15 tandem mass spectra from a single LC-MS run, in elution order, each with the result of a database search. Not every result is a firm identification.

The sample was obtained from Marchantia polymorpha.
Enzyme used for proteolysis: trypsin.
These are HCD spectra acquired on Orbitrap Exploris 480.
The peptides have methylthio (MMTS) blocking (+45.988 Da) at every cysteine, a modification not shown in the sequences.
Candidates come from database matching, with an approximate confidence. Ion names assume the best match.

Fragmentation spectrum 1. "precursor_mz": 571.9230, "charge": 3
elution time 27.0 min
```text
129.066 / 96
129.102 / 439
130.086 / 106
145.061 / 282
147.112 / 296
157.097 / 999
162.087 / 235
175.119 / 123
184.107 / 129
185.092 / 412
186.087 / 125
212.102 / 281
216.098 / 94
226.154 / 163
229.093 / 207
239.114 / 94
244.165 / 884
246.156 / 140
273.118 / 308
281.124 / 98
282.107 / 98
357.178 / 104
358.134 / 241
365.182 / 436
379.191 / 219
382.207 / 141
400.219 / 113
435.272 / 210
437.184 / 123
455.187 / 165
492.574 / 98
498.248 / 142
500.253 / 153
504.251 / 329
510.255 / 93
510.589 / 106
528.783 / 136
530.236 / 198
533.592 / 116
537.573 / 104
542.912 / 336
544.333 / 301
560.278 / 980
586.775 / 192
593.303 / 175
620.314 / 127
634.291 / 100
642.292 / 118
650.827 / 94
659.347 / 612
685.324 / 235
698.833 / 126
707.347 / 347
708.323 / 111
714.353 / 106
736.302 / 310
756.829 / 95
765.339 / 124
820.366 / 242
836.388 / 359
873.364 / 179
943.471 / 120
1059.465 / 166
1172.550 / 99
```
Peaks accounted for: 147.112 = y1, 244.165 = y2, 736.302 = y6, 873.364 = y7, 437.184 = y7++, 1059.465 = y9, 530.236 = y9++, 1172.550 = y10, 586.775 = y10++, 708.323 = y12++, 765.339 = y13++, 542.912 = y14+++, 185.092 = b2, 129.102 = y1-H2O, 130.086 = y1-NH3, 226.154 = y2-H2O, 400.219 = y4-H3PO4, 642.292 = y11-H2O++, 756.829 = y13-NH3++, 281.124 = b3-H2O, 282.107 = b3-NH3, 157.097 = a2, 357.178 = int NEL, 358.134 = int NNE, 455.187 = int PNNE
Suggested sequence: SPNNELSVHTHSS(+79.97)PK
Assignment confidence: likely
Runners-up: SPNNELSVHTHS(+79.97)SPK [unlikely]

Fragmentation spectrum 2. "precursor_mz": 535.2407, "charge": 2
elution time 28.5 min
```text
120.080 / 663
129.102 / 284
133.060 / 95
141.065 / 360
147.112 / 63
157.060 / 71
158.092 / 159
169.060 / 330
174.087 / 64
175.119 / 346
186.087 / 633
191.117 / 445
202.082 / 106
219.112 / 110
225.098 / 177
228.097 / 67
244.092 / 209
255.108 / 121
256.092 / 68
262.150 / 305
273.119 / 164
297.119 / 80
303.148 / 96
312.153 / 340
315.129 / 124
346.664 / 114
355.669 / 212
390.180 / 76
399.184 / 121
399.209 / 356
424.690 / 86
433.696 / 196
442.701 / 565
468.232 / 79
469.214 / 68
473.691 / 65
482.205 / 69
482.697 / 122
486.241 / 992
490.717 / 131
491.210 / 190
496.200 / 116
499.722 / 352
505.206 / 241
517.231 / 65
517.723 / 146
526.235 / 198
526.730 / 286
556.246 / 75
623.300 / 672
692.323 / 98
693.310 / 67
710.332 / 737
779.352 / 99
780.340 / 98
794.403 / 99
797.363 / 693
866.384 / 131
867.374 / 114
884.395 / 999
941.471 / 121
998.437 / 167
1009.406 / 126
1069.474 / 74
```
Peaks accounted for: 175.119 = y1, 262.150 = y2, 399.209 = y3, 486.241 = y4, 623.300 = y5, 312.153 = y5++, 710.332 = y6, 355.669 = y6++, 797.363 = y7, 399.184 = y7++, 884.395 = y8, 442.701 = y8++, 998.437 = y9, 499.722 = y9++, 186.087 = b2, 273.119 = b3, 468.232 = y4-H2O, 469.214 = y4-NH3, 303.148 = y5-H2O++, 692.323 = y6-H2O, 693.310 = y6-NH3, 346.664 = y6-H2O++, 779.352 = y7-H2O, 780.340 = y7-NH3, 390.180 = y7-H2O++, 866.384 = y8-H2O, 867.374 = y8-NH3, 433.696 = y8-H2O++, 490.717 = y9-H2O++, 491.210 = y9-NH3++, 169.060 = b2-NH3, 255.108 = b3-H2O, 256.092 = b3-NH3, 158.092 = a2, 526.235 = parent-H2O++, 526.730 = parent-NH3++, 1069.474 = parent, 174.087 = int NS-CO, 202.082 = int NS, 225.098 = int SH
Suggested sequence: ANSSSHSHSR
Assignment confidence: confident
Molecular formula: C40H64N18O17
Error: -2.6 ppm
Bond coverage: 9 of 9
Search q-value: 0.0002
Organism: Marchantia polymorpha

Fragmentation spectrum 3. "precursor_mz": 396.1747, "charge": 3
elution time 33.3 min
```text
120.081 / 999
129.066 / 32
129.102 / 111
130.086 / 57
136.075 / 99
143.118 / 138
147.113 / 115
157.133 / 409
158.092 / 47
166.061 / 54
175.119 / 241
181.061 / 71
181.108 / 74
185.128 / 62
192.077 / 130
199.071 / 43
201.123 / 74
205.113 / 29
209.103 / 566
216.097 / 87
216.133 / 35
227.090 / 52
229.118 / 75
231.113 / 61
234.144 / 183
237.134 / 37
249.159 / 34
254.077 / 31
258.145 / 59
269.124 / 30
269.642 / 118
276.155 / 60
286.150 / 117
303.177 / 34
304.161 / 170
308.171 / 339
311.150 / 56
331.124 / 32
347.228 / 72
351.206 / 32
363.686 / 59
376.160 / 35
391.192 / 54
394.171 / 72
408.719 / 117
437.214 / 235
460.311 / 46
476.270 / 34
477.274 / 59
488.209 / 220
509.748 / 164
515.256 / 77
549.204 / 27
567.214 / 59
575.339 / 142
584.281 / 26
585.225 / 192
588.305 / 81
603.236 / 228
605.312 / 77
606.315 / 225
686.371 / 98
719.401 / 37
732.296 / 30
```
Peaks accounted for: 175.119 = y1, 304.161 = y2, 391.192 = y3, 488.209 = y4, 603.236 = y5, 209.103 = b2, 308.171 = b3, 437.214 = b4, 584.281 = b5, 158.092 = y1-NH3, 286.150 = y2-H2O, 585.225 = y5-H2O, 732.296 = y6-H2O, 181.108 = a2, 201.123 = int VE-CO, 229.118 = int VE, 237.134 = int HV, 120.081 = immonium F
Suggested sequence: AHVEFDD(-18.01)SER
Assignment confidence: likely
Runners-up: AHVEFD(-18.01)DSER [unlikely]

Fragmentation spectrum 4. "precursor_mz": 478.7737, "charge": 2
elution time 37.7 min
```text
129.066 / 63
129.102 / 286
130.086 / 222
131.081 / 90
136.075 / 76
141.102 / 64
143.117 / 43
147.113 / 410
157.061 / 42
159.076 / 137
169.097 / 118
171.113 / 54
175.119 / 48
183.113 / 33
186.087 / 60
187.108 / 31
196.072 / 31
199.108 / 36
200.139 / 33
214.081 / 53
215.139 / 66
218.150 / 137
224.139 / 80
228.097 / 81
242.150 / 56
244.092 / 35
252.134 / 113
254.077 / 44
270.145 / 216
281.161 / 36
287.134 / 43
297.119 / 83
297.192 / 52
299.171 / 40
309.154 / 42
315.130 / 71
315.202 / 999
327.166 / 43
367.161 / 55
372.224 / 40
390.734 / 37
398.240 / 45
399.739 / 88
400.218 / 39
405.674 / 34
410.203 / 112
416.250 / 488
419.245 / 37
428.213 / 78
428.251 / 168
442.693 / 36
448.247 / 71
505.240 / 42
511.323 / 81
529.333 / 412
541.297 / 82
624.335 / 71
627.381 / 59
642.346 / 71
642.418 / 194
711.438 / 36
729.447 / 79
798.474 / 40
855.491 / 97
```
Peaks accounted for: 147.113 = y1, 218.150 = y2, 315.202 = y3, 416.250 = y4, 529.333 = y5, 642.418 = y6, 729.447 = y7, 798.474 = y8, 399.739 = y8++, 855.491 = y9, 428.251 = y9++, 159.076 = b2, 228.097 = b3, 315.130 = b4, 428.213 = b5, 541.297 = b6, 642.346 = b7, 129.102 = y1-H2O, 130.086 = y1-NH3, 200.139 = y2-H2O, 297.192 = y3-H2O, 398.240 = y4-H2O, 511.323 = y5-H2O, 711.438 = y7-H2O, 390.734 = y8-H2O++, 419.245 = y9-H2O++, 297.119 = b4-H2O, 410.203 = b5-H2O, 624.335 = b7-H2O, 131.081 = a2, 287.134 = a4, 400.218 = a5, 129.066 = int S(-18.01)S-CO, 141.102 = int PA-CO, 157.061 = int S(-18.01)S, 169.097 = int PA, 171.113 = int TP-CO, 196.072 = int GS(-18.01)S-H2O, 199.108 = int TP, 214.081 = int GS(-18.01)S, 215.139 = int IT, 252.134 = int S(-18.01)SL-H2O, 270.145 = int S(-18.01)SL, 327.166 = int GS(-18.01)SL
Suggested sequence: TGS(-18.01)SLITPAK
Assignment confidence: likely
Runners-up: TGSS(-18.01)LITPAK [unlikely]
Organism: Marchantia polymorpha

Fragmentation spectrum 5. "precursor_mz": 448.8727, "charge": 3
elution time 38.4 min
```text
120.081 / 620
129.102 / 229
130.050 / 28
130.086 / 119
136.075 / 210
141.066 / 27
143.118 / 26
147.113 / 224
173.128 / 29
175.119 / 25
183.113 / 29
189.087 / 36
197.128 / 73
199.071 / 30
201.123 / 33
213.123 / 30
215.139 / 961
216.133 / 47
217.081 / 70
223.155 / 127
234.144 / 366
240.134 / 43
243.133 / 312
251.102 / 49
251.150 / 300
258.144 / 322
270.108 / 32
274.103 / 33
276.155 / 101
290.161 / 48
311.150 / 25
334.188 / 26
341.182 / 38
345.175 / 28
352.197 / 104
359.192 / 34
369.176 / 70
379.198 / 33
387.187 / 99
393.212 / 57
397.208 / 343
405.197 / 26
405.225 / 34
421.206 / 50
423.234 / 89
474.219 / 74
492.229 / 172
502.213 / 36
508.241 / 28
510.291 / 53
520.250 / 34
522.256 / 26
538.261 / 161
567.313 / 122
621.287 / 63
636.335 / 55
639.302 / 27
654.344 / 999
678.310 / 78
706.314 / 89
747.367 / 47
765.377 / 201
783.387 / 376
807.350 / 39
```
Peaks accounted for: no assignments
Suggested sequence: unidentified

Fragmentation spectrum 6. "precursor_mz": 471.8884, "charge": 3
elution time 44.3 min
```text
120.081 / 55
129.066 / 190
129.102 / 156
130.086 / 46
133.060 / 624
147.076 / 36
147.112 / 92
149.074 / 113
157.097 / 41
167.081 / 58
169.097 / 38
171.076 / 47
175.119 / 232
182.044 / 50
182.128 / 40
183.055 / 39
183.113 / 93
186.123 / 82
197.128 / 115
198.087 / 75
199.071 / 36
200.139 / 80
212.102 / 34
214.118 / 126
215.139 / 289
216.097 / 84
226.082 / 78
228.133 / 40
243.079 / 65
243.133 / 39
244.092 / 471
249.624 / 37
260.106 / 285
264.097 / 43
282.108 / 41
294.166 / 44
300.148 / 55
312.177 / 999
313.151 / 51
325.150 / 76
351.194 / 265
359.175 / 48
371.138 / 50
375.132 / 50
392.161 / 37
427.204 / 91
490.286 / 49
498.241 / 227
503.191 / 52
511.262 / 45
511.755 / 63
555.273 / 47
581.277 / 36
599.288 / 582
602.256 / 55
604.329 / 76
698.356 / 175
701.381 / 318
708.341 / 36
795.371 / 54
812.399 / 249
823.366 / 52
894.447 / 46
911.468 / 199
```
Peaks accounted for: 175.119 = y1, 312.177 = y2, 427.204 = y3, 498.241 = y4, 249.624 = y4++, 599.288 = y5, 300.148 = y5++, 698.356 = y6, 812.399 = y7, 911.468 = y8, 244.092 = b2, 375.132 = b3, 503.191 = b4, 602.256 = b5, 294.166 = y2-H2O, 581.277 = y5-H2O, 795.371 = y7-NH3, 894.447 = y8-NH3, 511.262 = y9-H2O++, 511.755 = y9-NH3++, 226.082 = b2-H2O, 216.097 = a2, 186.123 = int VN-CO, 200.139 = int QV-CO, 214.118 = int VN, 228.133 = int QV, 260.106 = int QM, 359.175 = int MQV
Suggested sequence: N(+0.98)QMQVNVTADHR
Assignment confidence: probable
Runners-up: NQ(+0.98)MQVNVTADHR [unlikely]
Molecular formula: C56H92N20O21S
Error: -2.3 ppm
Bond coverage: 10 of 11
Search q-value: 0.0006

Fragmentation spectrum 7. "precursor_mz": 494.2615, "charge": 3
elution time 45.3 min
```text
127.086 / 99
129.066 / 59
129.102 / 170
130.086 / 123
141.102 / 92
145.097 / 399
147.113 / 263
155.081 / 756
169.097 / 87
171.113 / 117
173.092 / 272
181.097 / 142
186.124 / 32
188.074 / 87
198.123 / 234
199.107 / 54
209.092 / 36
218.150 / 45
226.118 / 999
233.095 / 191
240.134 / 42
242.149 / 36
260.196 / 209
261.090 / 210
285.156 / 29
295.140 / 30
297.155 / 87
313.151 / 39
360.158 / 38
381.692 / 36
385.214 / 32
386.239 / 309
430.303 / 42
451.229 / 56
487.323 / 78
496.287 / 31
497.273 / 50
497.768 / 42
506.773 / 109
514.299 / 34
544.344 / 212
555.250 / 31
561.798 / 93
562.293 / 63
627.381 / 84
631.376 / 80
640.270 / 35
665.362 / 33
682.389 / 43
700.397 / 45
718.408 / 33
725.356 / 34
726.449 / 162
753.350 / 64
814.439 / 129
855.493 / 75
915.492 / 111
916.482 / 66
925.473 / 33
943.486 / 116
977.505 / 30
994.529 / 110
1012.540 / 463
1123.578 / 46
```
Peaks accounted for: 147.113 = y1, 260.196 = y2, 430.303 = y4, 487.323 = y5, 544.344 = y6, 631.376 = y7, 700.397 = y8, 814.439 = y9, 915.492 = y10, 1012.540 = y11, 506.773 = y11++, 173.092 = b2, 129.102 = y1-H2O, 130.086 = y1-NH3, 682.389 = y8-H2O, 994.529 = y11-H2O, 497.768 = y11-H2O++, 1123.578 = y12-NH3, 561.798 = y12-H2O++, 562.293 = y12-NH3++, 155.081 = b2-H2O, 226.118 = b3-H2O, 451.229 = b5-H2O, 145.097 = a2, 141.102 = int AP-CO, 169.097 = int AP, 171.113 = int GI, 181.097 = int PT-H2O, 199.107 = int PT, 285.156 = int GGGI, 295.140 = int PTN-H2O, 297.155 = int APQ, 313.151 = int PTN
Suggested sequence: ATAPQPTNS(-18.01)SGGGILK
Assignment confidence: probable
Molecular formula: C63H105N19O22
Error: -3.7 ppm
Bond coverage: 11 of 15
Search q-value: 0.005
Organism: Marchantia polymorpha

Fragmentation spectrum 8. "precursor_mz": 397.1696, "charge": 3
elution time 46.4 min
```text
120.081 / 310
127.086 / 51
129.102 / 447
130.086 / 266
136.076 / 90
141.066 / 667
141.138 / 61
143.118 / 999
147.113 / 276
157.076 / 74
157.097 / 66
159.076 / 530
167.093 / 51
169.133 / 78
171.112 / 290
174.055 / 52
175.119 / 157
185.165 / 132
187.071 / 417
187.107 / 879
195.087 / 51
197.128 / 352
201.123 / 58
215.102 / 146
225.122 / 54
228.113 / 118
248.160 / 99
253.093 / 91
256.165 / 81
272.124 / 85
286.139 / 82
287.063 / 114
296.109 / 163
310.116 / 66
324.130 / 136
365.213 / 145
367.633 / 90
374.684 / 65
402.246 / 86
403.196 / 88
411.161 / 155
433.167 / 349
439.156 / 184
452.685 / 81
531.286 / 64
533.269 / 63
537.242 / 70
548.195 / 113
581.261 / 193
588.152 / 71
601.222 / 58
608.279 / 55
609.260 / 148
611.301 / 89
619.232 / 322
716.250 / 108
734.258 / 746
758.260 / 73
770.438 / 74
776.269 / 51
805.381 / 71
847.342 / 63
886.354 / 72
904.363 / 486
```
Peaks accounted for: 147.113 = y1, 296.109 = y2, 433.167 = y3, 548.195 = y4, 619.232 = y5, 310.116 = y5++, 734.258 = y6, 367.633 = y6++, 847.342 = y7, 904.363 = y8, 452.685 = y8++, 187.071 = b2, 286.139 = b3, 129.102 = y1-H2O, 130.086 = y1-NH3, 601.222 = y5-H2O, 716.250 = y6-H2O, 886.354 = y8-H2O, 159.076 = a2, 272.124 = int DVG, 324.130 = int ADH, 439.156 = int DADH
Suggested sequence: ADVGLDADHCK
Assignment confidence: confident
Molecular formula: C47H76N14O18S2
Error: -2.8 ppm
Bond coverage: 9 of 10
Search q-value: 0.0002
Organism: Marchantia polymorpha

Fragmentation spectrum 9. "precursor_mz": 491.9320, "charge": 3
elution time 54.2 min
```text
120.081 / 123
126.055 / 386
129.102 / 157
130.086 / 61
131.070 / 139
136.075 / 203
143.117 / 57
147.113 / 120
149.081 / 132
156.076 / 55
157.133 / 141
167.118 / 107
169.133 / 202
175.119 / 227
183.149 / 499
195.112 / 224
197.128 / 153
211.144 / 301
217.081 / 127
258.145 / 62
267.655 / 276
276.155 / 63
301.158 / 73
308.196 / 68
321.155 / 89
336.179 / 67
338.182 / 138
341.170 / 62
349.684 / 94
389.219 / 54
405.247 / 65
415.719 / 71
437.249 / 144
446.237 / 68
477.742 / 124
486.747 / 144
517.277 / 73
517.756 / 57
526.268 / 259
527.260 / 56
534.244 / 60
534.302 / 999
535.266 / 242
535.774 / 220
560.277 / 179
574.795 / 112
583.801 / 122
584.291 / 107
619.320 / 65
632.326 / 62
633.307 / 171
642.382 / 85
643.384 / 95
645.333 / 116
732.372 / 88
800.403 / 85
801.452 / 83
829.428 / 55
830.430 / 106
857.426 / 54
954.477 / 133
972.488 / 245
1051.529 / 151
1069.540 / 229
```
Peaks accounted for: 175.119 = y1, 338.182 = y2, 437.249 = y3, 534.302 = y4, 267.655 = y4++, 972.488 = y9, 486.747 = y9++, 1069.540 = y10, 583.801 = y11++, 632.326 = y12++, 211.144 = b2, 308.196 = b3, 405.247 = b4, 321.155 = y2-NH3, 517.277 = y4-NH3, 645.333 = y5-NH3, 732.372 = y6-NH3, 800.403 = y7-H2O, 857.426 = y8-H2O, 954.477 = y9-H2O, 477.742 = y9-H2O++, 1051.529 = y10-H2O, 526.268 = y10-H2O++, 574.795 = y11-H2O++, 183.149 = a2, 167.118 = int PP-CO, 169.133 = int PV-CO, 195.112 = int PP, 197.128 = int PV, 389.219 = int PPPP, 446.237 = int PPPPG, 136.075 = immonium Y
Suggested sequence: LPPPPPGS(-18.01)SQPVYR
Assignment confidence: possible
Runners-up: LPPPPPGSS(-18.01)QPVYR [unlikely]
Organism: Marchantia polymorpha

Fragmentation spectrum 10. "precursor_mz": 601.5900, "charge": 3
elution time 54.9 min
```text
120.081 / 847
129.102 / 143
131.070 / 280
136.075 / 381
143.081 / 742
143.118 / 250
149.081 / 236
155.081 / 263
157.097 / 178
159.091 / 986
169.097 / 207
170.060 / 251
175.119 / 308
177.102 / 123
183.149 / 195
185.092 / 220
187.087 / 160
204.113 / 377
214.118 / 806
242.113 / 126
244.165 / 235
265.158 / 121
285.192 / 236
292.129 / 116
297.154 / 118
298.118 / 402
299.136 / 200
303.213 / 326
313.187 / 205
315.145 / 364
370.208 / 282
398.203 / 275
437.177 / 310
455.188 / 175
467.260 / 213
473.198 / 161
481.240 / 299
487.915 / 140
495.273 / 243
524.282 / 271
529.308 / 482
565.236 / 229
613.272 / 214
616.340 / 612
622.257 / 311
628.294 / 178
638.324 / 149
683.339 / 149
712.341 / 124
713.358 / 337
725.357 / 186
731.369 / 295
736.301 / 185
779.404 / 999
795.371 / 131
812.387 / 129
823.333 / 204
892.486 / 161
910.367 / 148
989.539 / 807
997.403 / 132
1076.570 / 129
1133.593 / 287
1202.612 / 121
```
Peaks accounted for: 244.165 = y2, 565.236 = y5, 622.257 = y6, 736.301 = y7, 823.333 = y8, 910.367 = y9, 997.403 = y10, 143.081 = b2, 214.118 = b3, 313.187 = b4, 129.102 = y1-H2O, 157.097 = y3-H3PO4++, 370.208 = y4-H3PO4, 467.260 = y5-H3PO4, 524.282 = y6-H3PO4, 638.324 = y7-H3PO4, 725.357 = y8-H3PO4, 812.387 = y9-H3PO4, 285.192 = a4, 292.129 = int SGF, 120.081 = immonium F
Suggested sequence: AAAVSGFSDSSSNGPGS(+79.97)PK
Assignment confidence: confident
Molecular formula: C71H112N21O32P
Error: -2.1 ppm
Bond coverage: 10 of 18
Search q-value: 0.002
Organism: Marchantia polymorpha

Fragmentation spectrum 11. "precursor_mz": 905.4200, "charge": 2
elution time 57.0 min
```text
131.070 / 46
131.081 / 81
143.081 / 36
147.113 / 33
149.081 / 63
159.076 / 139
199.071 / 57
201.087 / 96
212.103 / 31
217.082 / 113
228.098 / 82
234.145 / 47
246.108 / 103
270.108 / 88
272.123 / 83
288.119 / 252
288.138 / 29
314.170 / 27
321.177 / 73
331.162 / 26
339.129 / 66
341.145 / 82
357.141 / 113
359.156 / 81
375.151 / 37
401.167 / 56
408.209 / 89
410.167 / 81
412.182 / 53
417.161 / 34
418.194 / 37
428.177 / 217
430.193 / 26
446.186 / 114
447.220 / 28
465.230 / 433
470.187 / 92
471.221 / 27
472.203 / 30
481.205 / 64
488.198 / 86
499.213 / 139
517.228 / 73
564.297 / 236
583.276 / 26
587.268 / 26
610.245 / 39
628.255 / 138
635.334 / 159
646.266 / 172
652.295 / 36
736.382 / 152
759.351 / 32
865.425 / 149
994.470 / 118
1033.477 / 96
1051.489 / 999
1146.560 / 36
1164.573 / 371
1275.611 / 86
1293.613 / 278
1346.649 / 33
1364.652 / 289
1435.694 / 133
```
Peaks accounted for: 147.113 = y1, 234.145 = y2, 321.177 = y3, 408.209 = y4, 465.230 = y5, 564.297 = y6, 635.334 = y7, 736.382 = y8, 865.425 = y9, 994.470 = y10, 1051.489 = y11, 1164.573 = y12, 1293.613 = y13, 1364.652 = y14, 1435.694 = y15, 159.076 = b2, 246.108 = b3, 375.151 = b4, 446.186 = b5, 517.228 = b6, 646.266 = b7, 759.351 = b8, 447.220 = y5-H2O, 1033.477 = y11-H2O, 1146.560 = y12-H2O, 1275.611 = y13-H2O, 1346.649 = y14-H2O, 228.098 = b3-H2O, 357.141 = b4-H2O, 428.177 = b5-H2O, 499.213 = b6-H2O, 628.255 = b7-H2O, 131.081 = a2, 418.194 = a5, 143.081 = int AA, 199.071 = int SE-H2O, 201.087 = int EA, 217.082 = int SE, 270.108 = int ASE-H2O, 272.123 = int EAA, 288.119 = int ASE, 314.170 = int AEI, 331.162 = int VGSS, 359.156 = int ASEA, 401.167 = int EAAE, 417.161 = int GEET
Suggested sequence: SASEAAEIGEETAVGSSSK
Assignment confidence: confident
Molecular formula: C72H120N20O34
Error: -1.2 ppm
Bond coverage: 17 of 18
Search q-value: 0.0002
Organism: Marchantia polymorpha

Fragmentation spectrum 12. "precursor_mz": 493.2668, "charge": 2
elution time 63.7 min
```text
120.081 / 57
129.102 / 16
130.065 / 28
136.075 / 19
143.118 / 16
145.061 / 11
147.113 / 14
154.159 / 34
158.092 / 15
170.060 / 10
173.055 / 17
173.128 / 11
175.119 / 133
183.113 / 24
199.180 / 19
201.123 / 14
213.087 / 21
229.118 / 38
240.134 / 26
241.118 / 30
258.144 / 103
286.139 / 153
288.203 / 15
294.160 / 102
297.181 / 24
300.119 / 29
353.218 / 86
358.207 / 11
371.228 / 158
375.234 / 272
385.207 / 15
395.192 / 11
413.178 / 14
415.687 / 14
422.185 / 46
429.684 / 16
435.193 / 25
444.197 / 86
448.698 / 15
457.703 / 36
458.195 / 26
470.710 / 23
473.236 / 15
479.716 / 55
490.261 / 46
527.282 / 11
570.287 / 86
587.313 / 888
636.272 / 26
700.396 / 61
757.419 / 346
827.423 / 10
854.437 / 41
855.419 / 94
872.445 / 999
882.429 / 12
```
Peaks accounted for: 175.119 = y1, 288.203 = y2, 375.234 = y3, 490.261 = y4, 587.313 = y5, 294.160 = y5++, 700.396 = y6, 757.419 = y7, 872.445 = y8, 229.118 = b2, 286.139 = b3, 158.092 = y1-NH3, 358.207 = y3-NH3, 473.236 = y4-NH3, 570.287 = y5-NH3, 854.437 = y8-H2O, 855.419 = y8-NH3, 201.123 = a2, 258.144 = a3, 145.061 = int N(+0.98)G-CO, 173.055 = int N(+0.98)G, 213.087 = int PD, 300.119 = int PDS
Suggested sequence: IN(+0.98)GLPDSIR
Assignment confidence: confident
Molecular formula: C42H72N12O15
Error: -5.0 ppm
Bond coverage: 8 of 8
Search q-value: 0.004

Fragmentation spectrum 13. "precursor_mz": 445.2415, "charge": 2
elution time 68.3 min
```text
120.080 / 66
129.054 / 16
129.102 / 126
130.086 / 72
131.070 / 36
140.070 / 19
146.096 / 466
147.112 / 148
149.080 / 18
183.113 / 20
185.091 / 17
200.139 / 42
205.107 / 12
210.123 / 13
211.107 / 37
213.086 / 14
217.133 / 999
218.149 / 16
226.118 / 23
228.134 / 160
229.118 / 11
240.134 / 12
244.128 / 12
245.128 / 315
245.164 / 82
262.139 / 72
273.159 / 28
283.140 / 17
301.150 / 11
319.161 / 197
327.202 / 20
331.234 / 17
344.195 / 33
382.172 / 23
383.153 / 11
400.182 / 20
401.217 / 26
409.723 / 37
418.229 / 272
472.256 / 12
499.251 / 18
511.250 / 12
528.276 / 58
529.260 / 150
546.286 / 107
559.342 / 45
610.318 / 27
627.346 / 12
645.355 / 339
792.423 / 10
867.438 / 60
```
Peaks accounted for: 147.112 = y1, 262.139 = y2, 319.161 = y3, 418.229 = y4, 546.286 = y5, 645.355 = y6, 792.423 = y7, 245.128 = b2, 344.195 = b3, 472.256 = b4, 129.102 = y1-H2O, 130.086 = y1-NH3, 244.128 = y2-H2O, 301.150 = y3-H2O, 528.276 = y5-H2O, 529.260 = y5-NH3, 627.346 = y6-H2O, 217.133 = a2, 200.139 = int VQ-CO, 228.134 = int VQ, 327.202 = int VQV, 400.182 = int QVGD, 120.080 = immonium F
Suggested sequence: (+26.02)-AFVQVGDK
Assignment confidence: probable
Error: -2.3 ppm
Bond coverage: 7 of 7
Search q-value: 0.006

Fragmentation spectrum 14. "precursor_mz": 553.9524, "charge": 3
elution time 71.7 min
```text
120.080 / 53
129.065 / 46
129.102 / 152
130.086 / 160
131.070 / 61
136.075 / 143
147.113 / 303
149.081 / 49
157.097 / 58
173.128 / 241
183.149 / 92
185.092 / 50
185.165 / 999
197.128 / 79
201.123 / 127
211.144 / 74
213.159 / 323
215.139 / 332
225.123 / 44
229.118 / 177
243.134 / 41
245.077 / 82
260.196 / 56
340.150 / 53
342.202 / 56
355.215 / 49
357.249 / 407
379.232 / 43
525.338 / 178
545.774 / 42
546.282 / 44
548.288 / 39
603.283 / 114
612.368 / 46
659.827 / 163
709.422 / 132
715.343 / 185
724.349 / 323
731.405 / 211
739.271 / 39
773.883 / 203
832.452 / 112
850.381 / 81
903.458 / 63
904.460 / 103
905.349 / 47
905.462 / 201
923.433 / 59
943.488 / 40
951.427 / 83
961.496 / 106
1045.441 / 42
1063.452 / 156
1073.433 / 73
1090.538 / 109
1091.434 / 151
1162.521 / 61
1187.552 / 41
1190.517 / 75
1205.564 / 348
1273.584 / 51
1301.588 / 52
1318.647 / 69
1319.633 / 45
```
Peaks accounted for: 147.113 = y1, 260.196 = y2, 357.249 = y3, 525.338 = y5, 612.368 = y6, 709.422 = y7, 355.215 = y7++, 1090.538 = y10, 545.774 = y10++, 1205.564 = y11, 603.283 = y11++, 1318.647 = y12, 659.827 = y12++, 724.349 = y13++, 773.883 = y14++, 213.159 = b2, 342.202 = b3, 850.381 = b7, 951.427 = b8, 129.102 = y1-H2O, 130.086 = y1-NH3, 1187.552 = y11-H2O, 715.343 = y13-H2O++, 185.165 = a2, 923.433 = a8, 157.097 = int PS-CO, 183.149 = int PL-CO, 185.092 = int PS, 201.123 = int VE-CO, 211.144 = int PL, 215.139 = int EI-CO, 225.123 = int EI-H2O, 229.118 = int VE, 243.134 = int EI, 379.232 = int PAPL
Suggested sequence: IVEIDEETPSPAPLK, carrying a sodium ion in place of a proton (+21.982 Da) at an undetermined site
Assignment confidence: probable

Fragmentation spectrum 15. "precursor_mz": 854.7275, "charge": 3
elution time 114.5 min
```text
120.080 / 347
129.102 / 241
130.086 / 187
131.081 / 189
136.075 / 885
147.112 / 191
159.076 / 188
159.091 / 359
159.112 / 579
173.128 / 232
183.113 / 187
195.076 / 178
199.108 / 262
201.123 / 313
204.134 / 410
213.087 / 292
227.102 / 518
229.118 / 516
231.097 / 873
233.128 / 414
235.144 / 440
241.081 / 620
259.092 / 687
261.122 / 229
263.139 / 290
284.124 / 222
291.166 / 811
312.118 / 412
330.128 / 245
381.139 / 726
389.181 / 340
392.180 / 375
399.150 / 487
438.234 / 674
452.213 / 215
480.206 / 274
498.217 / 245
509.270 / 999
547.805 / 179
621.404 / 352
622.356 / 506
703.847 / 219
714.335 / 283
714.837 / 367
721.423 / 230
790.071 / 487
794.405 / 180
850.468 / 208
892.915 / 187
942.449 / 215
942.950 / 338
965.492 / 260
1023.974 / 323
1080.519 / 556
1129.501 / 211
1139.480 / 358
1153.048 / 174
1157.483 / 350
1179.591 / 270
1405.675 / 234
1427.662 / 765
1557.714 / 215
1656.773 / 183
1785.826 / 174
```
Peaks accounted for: 147.112 = y1, 204.134 = y2, 291.166 = y3, 438.234 = y4, 509.270 = y5, 622.356 = y6, 721.423 = y7, 850.468 = y8, 965.492 = y9, 1080.519 = y10, 1179.591 = y11, 1405.675 = y13, 892.915 = y16++, 942.449 = y17++, 1023.974 = y18++, 259.092 = b2, 330.128 = b3, 129.102 = y1-H2O, 130.086 = y1-NH3, 241.081 = b2-H2O, 312.118 = b3-H2O, 399.150 = b4-H2O, 498.217 = b5-H2O, 1139.480 = b10-H2O, 231.097 = a2, 131.081 = int AS-CO, 159.076 = int AS, 199.108 = int PE-CO, 201.123 = int VE-CO, 227.102 = int PE, 229.118 = int VE, 235.144 = int VY-CO, 263.139 = int VY, 392.180 = int YVE, 120.080 = immonium F, 136.075 = immonium Y, 942.950 = y17++ isotope
Suggested sequence: EEASVYVEVEPEVDDEVIAFSGK plus a sodium ion in place of a proton (+21.982 Da), site not determined
Assignment confidence: probable